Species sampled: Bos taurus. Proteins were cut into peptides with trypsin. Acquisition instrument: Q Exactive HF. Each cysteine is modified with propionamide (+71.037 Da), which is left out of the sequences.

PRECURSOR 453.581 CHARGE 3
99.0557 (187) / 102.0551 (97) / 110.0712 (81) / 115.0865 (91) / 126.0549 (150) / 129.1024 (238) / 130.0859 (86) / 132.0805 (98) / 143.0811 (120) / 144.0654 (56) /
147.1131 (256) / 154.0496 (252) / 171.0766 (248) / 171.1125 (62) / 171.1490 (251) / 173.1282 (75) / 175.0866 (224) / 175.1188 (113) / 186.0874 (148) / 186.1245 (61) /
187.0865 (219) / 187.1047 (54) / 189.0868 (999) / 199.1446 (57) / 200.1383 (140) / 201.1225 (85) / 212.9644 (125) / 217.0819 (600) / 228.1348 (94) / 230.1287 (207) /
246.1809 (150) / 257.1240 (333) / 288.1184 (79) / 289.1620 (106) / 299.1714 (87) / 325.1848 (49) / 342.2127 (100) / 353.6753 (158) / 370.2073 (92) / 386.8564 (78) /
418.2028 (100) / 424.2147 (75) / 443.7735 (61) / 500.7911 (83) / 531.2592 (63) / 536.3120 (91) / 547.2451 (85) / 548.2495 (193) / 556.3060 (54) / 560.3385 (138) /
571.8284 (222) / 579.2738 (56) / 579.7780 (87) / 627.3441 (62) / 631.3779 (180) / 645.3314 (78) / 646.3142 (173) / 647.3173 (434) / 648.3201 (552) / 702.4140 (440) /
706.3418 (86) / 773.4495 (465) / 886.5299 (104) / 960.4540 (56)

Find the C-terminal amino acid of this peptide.
Lysine (K).

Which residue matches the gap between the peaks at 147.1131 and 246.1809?
The distance between the peaks is 99.0678, which fits the residue mass of valine (V), 99.0684.

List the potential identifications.
SEAANLAAAGKEVK
Match confidence: 99%

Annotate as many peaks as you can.
ion	m/z
y1	147.11
y2	246.18
y5	560.34
y6	631.38
y7	702.41
y8	773.45
y9	886.53
y9 2+	443.77
y10 2+	500.79
y11 2+	536.31
y12 2+	571.83
b2	217.08
b3	288.12
y1-H2O	129.10
y1-NH3	130.09
y13-H2O 2+	627.34
a2	189.09
internal AAN	257.12
internal ANL	299.17
internal AANL	370.21
E immonium	102.06

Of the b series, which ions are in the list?
b2 and b3.